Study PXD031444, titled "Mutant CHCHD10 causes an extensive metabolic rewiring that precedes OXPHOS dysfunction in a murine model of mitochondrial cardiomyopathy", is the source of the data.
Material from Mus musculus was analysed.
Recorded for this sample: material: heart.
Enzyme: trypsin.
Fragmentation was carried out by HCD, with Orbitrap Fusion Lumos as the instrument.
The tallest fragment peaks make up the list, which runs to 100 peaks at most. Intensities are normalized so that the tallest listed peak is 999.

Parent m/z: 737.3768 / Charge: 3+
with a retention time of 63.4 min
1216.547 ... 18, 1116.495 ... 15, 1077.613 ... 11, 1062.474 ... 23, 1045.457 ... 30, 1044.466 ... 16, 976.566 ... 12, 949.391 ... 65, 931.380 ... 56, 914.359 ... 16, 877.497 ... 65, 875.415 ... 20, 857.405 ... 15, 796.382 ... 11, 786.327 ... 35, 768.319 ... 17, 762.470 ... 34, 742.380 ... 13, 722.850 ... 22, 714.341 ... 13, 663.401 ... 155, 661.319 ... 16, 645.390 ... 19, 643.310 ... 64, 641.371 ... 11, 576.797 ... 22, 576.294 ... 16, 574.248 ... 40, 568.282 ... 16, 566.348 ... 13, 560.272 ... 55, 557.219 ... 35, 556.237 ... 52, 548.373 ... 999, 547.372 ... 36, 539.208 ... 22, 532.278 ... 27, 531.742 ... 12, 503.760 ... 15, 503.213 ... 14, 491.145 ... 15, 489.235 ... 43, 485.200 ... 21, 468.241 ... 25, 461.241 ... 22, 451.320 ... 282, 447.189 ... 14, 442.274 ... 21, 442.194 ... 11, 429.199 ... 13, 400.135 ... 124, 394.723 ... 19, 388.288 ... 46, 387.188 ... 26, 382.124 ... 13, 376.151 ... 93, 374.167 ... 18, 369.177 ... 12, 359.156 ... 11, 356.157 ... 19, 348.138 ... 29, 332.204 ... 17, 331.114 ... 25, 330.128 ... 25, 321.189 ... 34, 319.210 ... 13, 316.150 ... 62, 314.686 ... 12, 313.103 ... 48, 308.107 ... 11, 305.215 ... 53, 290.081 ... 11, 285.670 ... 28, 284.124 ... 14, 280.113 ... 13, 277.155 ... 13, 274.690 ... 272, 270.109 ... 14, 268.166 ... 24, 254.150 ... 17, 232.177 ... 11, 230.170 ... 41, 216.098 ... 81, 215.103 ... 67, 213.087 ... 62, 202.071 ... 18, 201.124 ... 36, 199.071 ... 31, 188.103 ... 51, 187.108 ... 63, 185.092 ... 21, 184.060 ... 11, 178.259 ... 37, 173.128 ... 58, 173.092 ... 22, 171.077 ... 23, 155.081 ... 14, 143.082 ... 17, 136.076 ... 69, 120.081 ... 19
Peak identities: y1 451.320; y2 548.373; y2++ 274.690; y3 663.401; y3++ 332.204; y4 762.470; y5 877.497; y6 976.566; y7 1077.613; b2 216.098; b4 374.167; b5 503.213; b6 574.248; b8 786.327; b9 949.391; b10 1062.474; y3-H2O 645.390; b2-NH3 199.071; b4-H2O 356.157; b5-H2O 485.200; b6-H2O 556.237; b6-NH3 557.219; b8-H2O 768.319; b9-H2O 931.380; b10-H2O 1044.466; b10-NH3 1045.457; b11-NH3 1116.495; b12-H2O 1216.547; a2 188.103; int. AT-H2O 155.081; int. AT 173.092; int. TV-CO 173.128; int. PD-CO 185.092; int. VD-CO 187.108; int. TV 201.124; int. PD 213.087; int. VD 215.103; int. YL 277.155; int. APD 284.124; int. TVD 316.150; int. DVD 330.128; int. GTEA 359.156; int. PDY 376.151; int. ATVD 387.188; int. VDVD 429.199; int. APDY 447.189; int. PDYL 489.235; int. PDYLA 560.272; int. PDYLAT 661.319; imm. Y 136.076; cleaved tag 305.215
Possible identities: {"NTGTEAPDYLATVDVDPK[TMTpro]": "99%"}
Precursor mass error: +0.5 ppm | Bond coverage: 14 of 17 | Order not shown by the fragments: N1-T2, G3-T4, P7-D8